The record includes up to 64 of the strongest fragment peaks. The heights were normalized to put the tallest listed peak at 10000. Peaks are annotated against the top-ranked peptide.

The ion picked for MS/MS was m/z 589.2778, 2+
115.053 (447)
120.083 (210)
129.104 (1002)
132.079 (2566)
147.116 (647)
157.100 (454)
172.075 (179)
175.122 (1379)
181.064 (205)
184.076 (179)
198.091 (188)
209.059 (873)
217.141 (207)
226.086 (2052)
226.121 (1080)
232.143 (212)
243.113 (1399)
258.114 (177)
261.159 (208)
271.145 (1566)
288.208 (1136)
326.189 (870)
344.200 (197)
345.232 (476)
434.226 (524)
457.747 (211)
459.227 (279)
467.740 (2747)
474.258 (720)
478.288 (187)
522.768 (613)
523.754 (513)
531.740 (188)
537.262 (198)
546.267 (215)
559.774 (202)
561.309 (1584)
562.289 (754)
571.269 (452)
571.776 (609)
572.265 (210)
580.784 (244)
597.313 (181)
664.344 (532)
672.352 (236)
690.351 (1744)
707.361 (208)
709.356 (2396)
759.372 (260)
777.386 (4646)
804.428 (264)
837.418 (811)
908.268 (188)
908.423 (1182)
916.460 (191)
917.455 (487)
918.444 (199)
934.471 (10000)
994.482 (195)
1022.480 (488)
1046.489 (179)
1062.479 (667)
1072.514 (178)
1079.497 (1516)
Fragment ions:
120.083  imm F
175.122  y(1)
226.086  b(2)-NH3
243.113  b(2)
434.226  y(3)
459.227  y(7)-NH3++
467.740  y(7)++
562.289  y(4)
709.356  y(5)
837.418  y(6)
934.471  y(7)
Proposed sequence: NQPQFQQMR isolated at M+1 (0.90)
Molecular formula: C49H77N17O15S
Intensity explained: 41%
Bonds covered: 6 of 8
Protein: UV excision repair protein RAD23 homolog B (RAD23B, P54727)
Residues: 281-289
Order not shown by the fragments: N1-Q2, Q7-M8

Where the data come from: Organism of origin: Homo sapiens. Proteolysis was carried out with trypsin. The technique used to fragment the peptides was HCD.